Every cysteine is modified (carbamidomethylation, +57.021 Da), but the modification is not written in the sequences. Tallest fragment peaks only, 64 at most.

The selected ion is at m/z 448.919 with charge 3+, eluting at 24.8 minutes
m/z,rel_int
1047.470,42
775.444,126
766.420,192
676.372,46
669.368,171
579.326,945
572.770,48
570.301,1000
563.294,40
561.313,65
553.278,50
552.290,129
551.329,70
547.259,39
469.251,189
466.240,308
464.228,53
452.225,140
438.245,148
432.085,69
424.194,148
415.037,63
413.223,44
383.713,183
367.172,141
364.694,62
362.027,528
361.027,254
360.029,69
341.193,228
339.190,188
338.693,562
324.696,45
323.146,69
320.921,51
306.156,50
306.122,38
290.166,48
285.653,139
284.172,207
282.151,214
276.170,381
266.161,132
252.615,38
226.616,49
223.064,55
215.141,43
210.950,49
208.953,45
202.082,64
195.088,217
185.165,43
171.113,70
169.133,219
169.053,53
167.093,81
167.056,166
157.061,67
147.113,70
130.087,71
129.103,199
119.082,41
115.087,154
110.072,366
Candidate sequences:
- AGTHVLPVTQGHK (very strong, 99%)
Mods: none; Formula: C59H97N19O17; Source protein: Alpha-2-macroglobulin-P (A2m, Q6GQT1); Position in protein: 514-526; Measured neutral mass: 1343.735 Da; Residues the ladder does not order: A1-H4
Ion assignments:
| m/z | ion |
|---|---|
| 147.11 | y1+ |
| 284.17 | y2+ |
| 341.19 | y3+ |
| 469.25 | y4+ |
| 570.30 | y5+ |
| 285.65 | y5++ |
| 669.37 | y6+ |
| 766.42 | y7+ |
| 383.71 | y7++ |
| 367.17 | b4+ |
| 466.24 | b5+ |
| 579.33 | b6+ |
| 290.17 | b6++ |
| 676.37 | b7+ |
| 338.69 | b7++ |
| 775.44 | b8+ |
| 129.10 | y1-H2O+ |
| 130.09 | y1-NH3+ |
| 266.16 | y2-H2O+ |
| 452.23 | y4-NH3+ |
| 226.62 | y4-NH3++ |
| 552.29 | y5-H2O+ |
| 553.28 | y5-NH3+ |
| 561.31 | b6-H2O+ |
| 438.25 | a5+ |
| 551.33 | a6+ |
| 167.09 | int(GH-CO) |
| 195.09 | int(GH) |
| 323.15 | int(QGH) |
| 424.19 | int(TQGH) |
| 110.07 | H immonium |

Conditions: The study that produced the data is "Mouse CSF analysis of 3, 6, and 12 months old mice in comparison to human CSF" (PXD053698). The study's record names Homo sapiens and Mus musculus. Experimental condition: material: cerebrospinal fluid. Proteins were digested with trypsin. Precursors were fragmented using HCD; instrument: Q Exactive.